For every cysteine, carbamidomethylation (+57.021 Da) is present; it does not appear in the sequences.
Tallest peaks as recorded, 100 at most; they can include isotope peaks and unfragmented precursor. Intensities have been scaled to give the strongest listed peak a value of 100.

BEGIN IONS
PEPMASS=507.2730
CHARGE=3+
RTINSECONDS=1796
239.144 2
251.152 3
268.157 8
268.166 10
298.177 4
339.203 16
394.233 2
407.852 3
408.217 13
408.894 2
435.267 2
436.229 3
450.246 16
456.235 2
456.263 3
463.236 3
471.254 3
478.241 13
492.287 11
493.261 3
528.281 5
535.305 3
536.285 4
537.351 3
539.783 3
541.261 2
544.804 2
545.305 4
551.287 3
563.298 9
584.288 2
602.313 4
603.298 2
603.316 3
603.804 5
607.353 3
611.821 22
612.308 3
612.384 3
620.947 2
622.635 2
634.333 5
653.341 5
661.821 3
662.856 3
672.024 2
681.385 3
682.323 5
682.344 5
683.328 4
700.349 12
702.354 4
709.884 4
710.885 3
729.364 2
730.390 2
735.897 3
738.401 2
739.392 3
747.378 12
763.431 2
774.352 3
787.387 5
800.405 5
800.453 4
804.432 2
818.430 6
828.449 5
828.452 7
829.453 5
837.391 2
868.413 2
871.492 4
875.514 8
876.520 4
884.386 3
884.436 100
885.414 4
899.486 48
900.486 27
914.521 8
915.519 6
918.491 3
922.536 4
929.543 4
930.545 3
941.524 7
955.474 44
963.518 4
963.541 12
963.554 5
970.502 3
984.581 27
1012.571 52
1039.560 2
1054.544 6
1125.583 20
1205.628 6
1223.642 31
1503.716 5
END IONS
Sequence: TPVPAVAPSPRYQH
Chance of being right: 0.99
Calculated monoisotopic mass: 1518.7943 Da; Bonds covered: 9 of 13; Neutral mass: 1518.797 Da; Termini: one end was not made by the enzyme; Residues the ladder does not order: P2-V3, R11-H14
Fragment annotation: 268.166 [internal VPA], 298.177 [b3], 339.203 [internal PAVA], 408.217 [y11+++], 478.241 [y8++], 563.298 [y10++], 603.298 [y4], 611.821 [y11++], 700.349 [y5], 709.884 [y13++], 729.364 [internal PSPRYQ], 787.387 [y6], 884.436 [y7], 955.474 [y8], 1054.544 [y9], 1125.583 [y10]

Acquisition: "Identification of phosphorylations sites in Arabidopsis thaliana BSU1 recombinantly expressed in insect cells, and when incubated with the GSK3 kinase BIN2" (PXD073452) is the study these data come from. The origin of the sample is Arabidopsis thaliana. Enzyme: chymotrypsin.